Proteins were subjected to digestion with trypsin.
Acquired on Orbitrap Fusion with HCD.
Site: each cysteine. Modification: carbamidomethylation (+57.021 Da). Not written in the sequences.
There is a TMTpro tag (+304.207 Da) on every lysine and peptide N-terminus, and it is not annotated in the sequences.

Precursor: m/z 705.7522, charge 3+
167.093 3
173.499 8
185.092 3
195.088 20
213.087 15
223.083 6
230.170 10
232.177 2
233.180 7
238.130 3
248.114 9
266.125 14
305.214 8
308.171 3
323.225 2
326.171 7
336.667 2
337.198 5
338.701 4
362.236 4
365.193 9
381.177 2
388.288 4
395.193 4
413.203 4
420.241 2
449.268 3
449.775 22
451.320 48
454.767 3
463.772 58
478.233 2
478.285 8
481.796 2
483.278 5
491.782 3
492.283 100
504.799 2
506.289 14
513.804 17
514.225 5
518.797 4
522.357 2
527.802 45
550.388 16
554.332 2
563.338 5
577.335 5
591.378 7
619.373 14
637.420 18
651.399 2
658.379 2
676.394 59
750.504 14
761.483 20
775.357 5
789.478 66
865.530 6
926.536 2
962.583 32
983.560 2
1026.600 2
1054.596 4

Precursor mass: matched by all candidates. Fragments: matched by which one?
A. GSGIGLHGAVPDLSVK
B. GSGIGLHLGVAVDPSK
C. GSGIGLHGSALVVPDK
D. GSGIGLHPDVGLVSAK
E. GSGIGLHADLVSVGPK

Choose A, GSGIGLHGAVPDLSVK. b and y ion matches: 20 for A, 9 for B, 11 for C, 10 for D and 9 for E.

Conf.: 0.99
Fragment annotation:
internal HG-CO 167.09
internal PD-CO 185.09
internal HG 195.09
internal PD 213.09
internal HGA 266.13
tag ion 305.21
internal GLH 308.17
internal PDL 326.17
b1 362.24
internal GLHG 365.19
internal PDLS 413.20
b2 449.27
y1 451.32
b7-H2O^2+ 454.77
b7^2+ 463.77
y6^2+ 481.80
b8-H2O^2+ 483.28
b8^2+ 492.28
b3 506.29
b9-H2O^2+ 518.80
b9^2+ 527.80
y2 550.39
b10^2+ 577.34
a4 591.38
b4 619.37
y3 637.42
b5-H2O 658.38
b5 676.39
y4 750.50
a6 761.48
b6 789.48
y5 865.53
b7 926.54
y6 962.58
b8 983.56
a9 1026.60
b9 1054.60